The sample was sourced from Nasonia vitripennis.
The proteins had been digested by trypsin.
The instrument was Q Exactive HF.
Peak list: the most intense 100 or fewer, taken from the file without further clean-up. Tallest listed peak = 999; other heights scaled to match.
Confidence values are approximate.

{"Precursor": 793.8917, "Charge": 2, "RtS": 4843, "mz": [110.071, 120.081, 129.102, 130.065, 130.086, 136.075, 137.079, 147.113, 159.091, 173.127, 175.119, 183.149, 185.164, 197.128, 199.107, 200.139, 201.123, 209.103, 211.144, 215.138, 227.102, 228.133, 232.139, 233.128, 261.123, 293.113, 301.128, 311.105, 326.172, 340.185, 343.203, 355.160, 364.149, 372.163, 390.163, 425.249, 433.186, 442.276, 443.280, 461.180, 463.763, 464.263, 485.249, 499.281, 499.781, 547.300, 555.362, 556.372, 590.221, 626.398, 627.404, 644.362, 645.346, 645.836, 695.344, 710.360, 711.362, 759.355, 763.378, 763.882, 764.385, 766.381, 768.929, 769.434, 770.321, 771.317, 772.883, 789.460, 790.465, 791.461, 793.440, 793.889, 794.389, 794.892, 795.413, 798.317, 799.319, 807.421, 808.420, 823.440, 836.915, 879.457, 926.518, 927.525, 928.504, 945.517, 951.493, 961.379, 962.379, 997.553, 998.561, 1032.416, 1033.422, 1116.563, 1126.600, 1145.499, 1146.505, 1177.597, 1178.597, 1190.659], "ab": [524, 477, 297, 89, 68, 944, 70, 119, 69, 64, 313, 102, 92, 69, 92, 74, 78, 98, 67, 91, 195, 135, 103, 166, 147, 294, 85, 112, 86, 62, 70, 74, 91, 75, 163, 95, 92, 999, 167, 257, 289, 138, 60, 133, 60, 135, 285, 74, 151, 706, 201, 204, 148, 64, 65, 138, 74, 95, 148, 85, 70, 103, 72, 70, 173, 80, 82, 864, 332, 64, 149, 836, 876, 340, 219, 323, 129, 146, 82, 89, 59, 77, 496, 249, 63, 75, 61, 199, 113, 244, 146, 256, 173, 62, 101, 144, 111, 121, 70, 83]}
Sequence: [Gln->pyro-Glu]-QWYEAHYALPLGR 99%
Modifications: cyclisation to pyroglutamate on the N-terminus; Molecular formula: C76H103N19O19; Theoretical neutral mass: 1585.7678 Da; Explained intensity: 68%; Taxon: Nasonia vitripennis; Stretches of unproven order: Q1-Y3, P10-L11
Ions assigned:
y1+ 175.119
y2+ 232.139
y4+ 442.276
y5+ 555.362
y6+ 626.398
y7+ 789.460
y8+ 926.518
y8++ 463.763
y9+ 997.553
y9++ 499.281
y10+ 1126.600
b3+ 461.180
b4+ 590.221
b6+ 798.317
b7+ 961.379
b8+ 1032.416
b9+ 1145.499
y4-NH3+ 425.249
a3+ 433.186
a6+ 770.321
p++ 793.889
LP-CO internal 183.149
AH internal 209.103
LP internal 211.144
YE internal 293.113
HY internal 301.128
YEA internal 364.149
AHY internal 372.163
HYAL internal 485.249
immonium H 110.071
immonium Y 136.075
immonium W 159.091
immonium Y isotope 137.079
y4+ isotope 443.280
y8++ isotope 464.263
y9++ isotope 499.781
y6+ isotope 627.404
y7+ isotope 790.465
p++ isotope 794.389
p++ 2nd isotope 794.892
b6+ isotope 799.319
y8+ isotope 927.525
b7+ isotope 962.379
y9+ isotope 998.561
b8+ isotope 1033.422
b9+ isotope 1146.505